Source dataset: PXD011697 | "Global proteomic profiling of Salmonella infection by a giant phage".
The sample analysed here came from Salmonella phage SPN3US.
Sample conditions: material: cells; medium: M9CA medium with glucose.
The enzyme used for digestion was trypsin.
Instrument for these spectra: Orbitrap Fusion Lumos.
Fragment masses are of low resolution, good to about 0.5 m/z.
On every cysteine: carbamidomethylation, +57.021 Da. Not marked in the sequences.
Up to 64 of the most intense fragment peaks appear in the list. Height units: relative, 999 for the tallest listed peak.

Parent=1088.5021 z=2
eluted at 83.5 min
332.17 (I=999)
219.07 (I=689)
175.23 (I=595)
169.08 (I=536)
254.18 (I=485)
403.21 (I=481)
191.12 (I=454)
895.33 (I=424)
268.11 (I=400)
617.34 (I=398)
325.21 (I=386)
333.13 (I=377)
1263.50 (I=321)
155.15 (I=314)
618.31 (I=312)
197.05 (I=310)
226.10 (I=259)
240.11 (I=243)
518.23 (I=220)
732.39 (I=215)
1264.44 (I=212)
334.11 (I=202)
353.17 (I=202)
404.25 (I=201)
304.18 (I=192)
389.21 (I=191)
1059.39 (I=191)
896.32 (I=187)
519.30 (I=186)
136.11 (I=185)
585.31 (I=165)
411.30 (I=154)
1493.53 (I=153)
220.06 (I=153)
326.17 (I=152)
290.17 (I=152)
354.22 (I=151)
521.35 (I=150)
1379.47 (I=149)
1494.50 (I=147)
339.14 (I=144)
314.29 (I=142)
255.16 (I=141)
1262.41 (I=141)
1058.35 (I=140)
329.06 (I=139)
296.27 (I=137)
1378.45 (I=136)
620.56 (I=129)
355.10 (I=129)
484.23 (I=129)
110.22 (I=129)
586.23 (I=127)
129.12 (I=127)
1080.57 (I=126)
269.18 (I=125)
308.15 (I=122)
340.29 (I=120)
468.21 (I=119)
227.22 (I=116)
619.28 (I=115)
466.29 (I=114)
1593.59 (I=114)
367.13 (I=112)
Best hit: M[Oxidation]AIGPVVDN[Deamidated]GFYYDVDLDR
Reliability: 90%
Formula: C97H142N22O33S | Monoisotopic mass: 2174.9830 Da | Precursor error: +3.0 ppm | Matched intensity: 43% | Precursor neutral mass: 2174.990 Da | Order taken from the database: M1-A2, P5-V6, V7-F11
Matched peaks: 136.11 (imm. Y), 175.23 (y1), 191.12 (a2), 219.07 (b2), 290.17 (y2), 304.18 (a3), 314.29 (b3-H2O), 332.17 (b3), 389.21 (b4), 403.21 (y3), 468.21 (b5-H2O), 518.23 (y4), 585.31 (b6), 617.34 (y5), 732.39 (y6), 895.33 (y7), 896.32 (y7 isotope), 1058.35 (y8), 1263.50 (b12-H2O), 1264.44 (b12-H2O isotope)